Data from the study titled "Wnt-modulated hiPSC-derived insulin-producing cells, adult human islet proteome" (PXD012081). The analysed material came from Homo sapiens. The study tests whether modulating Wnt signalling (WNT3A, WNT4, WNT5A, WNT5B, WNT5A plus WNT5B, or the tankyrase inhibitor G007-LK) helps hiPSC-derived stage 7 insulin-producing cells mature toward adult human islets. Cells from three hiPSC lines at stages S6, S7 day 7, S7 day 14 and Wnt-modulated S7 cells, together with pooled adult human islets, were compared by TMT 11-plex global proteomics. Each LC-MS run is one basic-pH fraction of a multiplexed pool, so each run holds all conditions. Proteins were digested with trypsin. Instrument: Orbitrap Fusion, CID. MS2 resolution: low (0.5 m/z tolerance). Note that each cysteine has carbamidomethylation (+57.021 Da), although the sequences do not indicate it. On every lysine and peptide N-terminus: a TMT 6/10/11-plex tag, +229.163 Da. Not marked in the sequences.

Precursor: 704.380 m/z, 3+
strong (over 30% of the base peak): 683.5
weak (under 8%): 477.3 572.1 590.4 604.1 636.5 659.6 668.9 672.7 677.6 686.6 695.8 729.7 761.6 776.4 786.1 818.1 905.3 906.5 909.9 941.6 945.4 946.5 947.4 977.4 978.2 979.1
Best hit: NM(ox)NKEDEGEITK (very likely)
Modified residues: oxidation on M2 | Formula: C80[13C]12H154N19[15N]3O31S | Theoretical neutral mass: 2110.1185 Da | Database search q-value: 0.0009 | Species: Homo sapiens
Peak identities: 905.3 is y6, 945.4 is b4-NH3